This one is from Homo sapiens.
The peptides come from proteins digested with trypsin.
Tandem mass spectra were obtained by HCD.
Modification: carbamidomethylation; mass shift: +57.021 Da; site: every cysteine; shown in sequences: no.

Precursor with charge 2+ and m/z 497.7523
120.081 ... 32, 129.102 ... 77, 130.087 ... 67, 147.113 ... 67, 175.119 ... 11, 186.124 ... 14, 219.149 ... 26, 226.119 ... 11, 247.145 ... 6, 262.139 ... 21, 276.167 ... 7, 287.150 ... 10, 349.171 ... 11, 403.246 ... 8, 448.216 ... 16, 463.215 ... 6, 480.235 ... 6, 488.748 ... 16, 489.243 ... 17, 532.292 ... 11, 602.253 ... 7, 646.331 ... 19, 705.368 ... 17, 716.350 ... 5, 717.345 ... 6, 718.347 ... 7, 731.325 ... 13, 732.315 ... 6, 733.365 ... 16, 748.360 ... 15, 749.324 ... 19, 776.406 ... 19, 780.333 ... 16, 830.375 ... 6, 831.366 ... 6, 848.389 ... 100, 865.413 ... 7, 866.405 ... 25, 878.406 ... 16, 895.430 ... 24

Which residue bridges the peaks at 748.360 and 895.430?
The residue matching the gap of 147.070 is phenylalanine (F), residue mass 147.068.

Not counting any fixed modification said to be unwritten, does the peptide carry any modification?
Modifications to report: none.

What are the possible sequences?
#1 VFRENSDK: confident

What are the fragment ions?
- Imm-F, 120.081
- y1-H2O, 129.102
- y1-NH3, 130.087
- y1, 147.113
- a2, 219.149
- b2, 247.145
- y2, 262.139
- y3, 349.171
- b3, 403.246
- y7++, 448.216
- y4, 463.215
- precursor-H2O++, 488.748
- precursor-NH3++, 489.243
- b4, 532.292
- b5, 646.331
- a6, 705.368
- y6-NH3, 731.325
- b6, 733.365
- y6, 748.360
- b7-H2O, 830.375
- b7-NH3, 831.366
- b7, 848.389
- y7-NH3, 878.406
- y7, 895.430

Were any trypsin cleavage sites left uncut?
Uncut after R3; total 1.

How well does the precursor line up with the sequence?
Since the calculated m/z is 497.7513, the error works out to +2.1 ppm.